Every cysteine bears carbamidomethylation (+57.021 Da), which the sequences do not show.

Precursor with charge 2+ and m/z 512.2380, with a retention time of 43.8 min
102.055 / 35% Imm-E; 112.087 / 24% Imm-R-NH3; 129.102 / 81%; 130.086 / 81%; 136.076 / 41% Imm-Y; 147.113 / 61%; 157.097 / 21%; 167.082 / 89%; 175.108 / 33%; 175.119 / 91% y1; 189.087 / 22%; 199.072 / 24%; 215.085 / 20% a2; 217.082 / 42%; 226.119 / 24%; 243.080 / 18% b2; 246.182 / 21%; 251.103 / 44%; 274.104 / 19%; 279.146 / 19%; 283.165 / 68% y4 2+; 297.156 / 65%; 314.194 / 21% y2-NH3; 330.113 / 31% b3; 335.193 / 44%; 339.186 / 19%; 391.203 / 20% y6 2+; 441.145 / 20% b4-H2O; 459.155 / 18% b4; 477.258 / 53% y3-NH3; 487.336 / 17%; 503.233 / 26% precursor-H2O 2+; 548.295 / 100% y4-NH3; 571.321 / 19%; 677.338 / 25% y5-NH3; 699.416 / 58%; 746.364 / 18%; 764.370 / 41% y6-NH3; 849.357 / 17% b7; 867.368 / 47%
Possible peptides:
#1 (pyro)-QMSEAYRR	98%
Calculated monoisotopic mass: 1022.4604 Da
Backbone bonds with an ion: 4 of 7
Protein: Isoleucine--tRNA ligase (ileS, Q8RH47)
Protein positions: 651-658
Taxon: Fusobacterium nucleatum

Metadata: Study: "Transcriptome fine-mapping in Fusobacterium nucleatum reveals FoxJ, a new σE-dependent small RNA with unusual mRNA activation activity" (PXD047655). Material from Fusobacterium nucleatum subsp. nucleatum ATCC 23726 was analysed. Proteins were proteolysed with trypsin. The instrument was Orbitrap Fusion, and the fragmentation method was HCD.